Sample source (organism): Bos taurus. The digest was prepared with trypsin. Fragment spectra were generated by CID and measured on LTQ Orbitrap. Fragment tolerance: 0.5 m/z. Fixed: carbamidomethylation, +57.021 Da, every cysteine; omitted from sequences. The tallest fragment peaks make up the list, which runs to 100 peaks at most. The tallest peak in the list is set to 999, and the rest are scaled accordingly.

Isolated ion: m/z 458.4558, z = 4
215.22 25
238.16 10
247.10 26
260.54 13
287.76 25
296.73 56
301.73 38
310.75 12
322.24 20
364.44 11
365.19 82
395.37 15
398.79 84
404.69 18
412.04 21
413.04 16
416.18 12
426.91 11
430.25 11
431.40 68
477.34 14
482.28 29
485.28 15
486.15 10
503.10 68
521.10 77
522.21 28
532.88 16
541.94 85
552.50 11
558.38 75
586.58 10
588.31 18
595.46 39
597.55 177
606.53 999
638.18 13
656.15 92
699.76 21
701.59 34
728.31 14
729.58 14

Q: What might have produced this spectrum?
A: SADCSVEEEPWKHEK
Confidence in the match: 0.99

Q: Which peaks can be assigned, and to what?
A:
541.94 y8 2+
606.53 y9 2+
656.15 y10 2+
558.38 y13 3+
521.10 b5
597.55 y9-H2O 2+
398.79 y9-H2O 3+
503.10 b5-H2O
522.21 b5 isotope

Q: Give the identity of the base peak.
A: Peak m/z 606.53 -> y9 2+: the last 9 residues (EEEPWKHEK), charge 2+.

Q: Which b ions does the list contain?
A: b5.

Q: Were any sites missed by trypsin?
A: missed=1; after K12.

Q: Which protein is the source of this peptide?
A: Amino acid transporter (SLC1A2, A0AAA9S3R5), residues 604 to 618.